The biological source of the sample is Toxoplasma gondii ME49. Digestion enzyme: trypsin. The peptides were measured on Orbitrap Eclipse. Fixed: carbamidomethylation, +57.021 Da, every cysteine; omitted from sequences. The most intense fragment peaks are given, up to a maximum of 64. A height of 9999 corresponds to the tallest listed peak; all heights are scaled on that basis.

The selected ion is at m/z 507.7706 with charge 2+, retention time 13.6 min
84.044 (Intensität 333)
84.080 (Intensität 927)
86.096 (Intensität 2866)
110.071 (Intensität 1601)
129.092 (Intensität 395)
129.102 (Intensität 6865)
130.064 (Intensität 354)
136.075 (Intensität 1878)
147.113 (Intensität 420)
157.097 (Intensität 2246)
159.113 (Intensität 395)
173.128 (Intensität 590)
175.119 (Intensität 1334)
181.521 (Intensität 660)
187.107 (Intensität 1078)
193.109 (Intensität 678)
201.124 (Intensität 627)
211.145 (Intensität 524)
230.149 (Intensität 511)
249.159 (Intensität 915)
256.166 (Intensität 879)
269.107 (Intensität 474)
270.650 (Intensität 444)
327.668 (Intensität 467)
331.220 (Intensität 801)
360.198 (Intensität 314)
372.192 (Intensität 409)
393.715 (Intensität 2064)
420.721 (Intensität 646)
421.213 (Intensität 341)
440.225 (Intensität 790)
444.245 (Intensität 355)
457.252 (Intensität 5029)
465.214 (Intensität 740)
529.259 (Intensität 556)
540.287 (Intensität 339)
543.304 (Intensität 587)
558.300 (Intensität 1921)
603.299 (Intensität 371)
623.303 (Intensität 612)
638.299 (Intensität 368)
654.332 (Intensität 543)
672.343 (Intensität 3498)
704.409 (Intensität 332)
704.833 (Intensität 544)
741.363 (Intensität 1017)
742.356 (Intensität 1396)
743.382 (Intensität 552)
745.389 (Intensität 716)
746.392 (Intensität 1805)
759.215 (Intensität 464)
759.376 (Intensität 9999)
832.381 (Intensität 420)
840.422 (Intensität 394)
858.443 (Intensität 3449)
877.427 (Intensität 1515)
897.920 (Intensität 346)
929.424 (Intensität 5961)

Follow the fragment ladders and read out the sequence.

The precursor at m/z 507.7706 with charge 2+ has a neutral mass of 1013.527 Da.

The y series is read from the C-terminus and starts from water plus a proton (19.018):
y1 175.119: +156.101 = R
y3 360.198: +185.079 = a gap consistent with A + N, or G + Q
y4 457.252: +97.054 = P
y5 558.300: +101.048 = T
y6 672.343: +114.043 = N
y7 759.376: +87.033 = S
y8 858.443: +99.067 = V
Last y ion to whole peptide (MH+): 156.09 = a gap consistent with R, or G + V

b series, N-terminal residue first, counted from a proton (1.007):
b(n) 157.097: +156.090 = a gap consistent with R, or G + V
b(n) 256.166: +99.069 = V
b(n) 840.422: +584.256 = an unread stretch
Delta mass, final b ion to full peptide (MH+ minus water): 156.10 = R

What the steps support is [156.090 Da]VSNTP[185.079 Da]R; they leave the rest open.

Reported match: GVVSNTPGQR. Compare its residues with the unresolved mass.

GV weighs 156.090, for the gap of 156.090.
GQ weighs 185.080, for the gap of 185.079.
The whole peptide comes to 1013.525 Da, against 1013.527 measured.

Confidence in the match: secure, 99%
Explained peaks: y1 = 175.12, y3 = 360.20, y4 = 457.25, y5 = 558.30, y6 = 672.34, y7 = 759.38, y8 = 858.44, b2 = 157.10, b3 = 256.17, b9 = 840.42, y4-NH3 = 440.23, y5-H2O^2+ = 270.65, y6-H2O = 654.33, y6-H2O^2+ = 327.67, y7-H2O = 741.36, y8-H2O^2+ = 420.72, y8-NH3^2+ = 421.21, a2 = 129.10, internal VS-CO = 159.11, internal VS = 187.11, Imm-Q-NH3 = 84.04